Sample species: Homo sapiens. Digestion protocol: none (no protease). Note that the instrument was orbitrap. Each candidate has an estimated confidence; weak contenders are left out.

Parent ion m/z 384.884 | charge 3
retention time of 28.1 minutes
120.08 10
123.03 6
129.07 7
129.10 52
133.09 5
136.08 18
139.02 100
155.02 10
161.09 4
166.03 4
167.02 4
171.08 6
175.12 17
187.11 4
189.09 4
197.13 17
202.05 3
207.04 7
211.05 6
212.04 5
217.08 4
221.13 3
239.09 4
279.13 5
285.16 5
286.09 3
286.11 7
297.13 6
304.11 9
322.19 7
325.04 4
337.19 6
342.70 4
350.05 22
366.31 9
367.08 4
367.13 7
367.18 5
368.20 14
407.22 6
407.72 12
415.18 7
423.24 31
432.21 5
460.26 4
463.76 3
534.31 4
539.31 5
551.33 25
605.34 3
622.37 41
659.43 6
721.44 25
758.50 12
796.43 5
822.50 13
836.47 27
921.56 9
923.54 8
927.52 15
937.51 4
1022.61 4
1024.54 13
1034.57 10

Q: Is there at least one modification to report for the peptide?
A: Negative.

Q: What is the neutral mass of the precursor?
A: By the relation M = (m/z − 1.00728) × 3, M is 1151.630 Da.

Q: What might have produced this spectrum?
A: KSTDVAKTFR
Confidence in the match: secure, 99%
Alternatives: none in contention

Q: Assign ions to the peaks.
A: 120.08 imm F, 175.12 y1, 304.11 internal STD, 322.19 y2, 407.72 b8-NH3²⁺, 415.18 b4-NH3, 423.24 y3, 432.21 b4, 460.26 y8-H2O²⁺, 534.31 y4-NH3, 551.33 y4, 605.34 y5-NH3, 622.37 y5, 721.44 y6, 836.47 y7, 937.51 y8, 1024.54 y9

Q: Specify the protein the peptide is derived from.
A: Plastin-2 (LCP1, P13796), residues 82 to 91.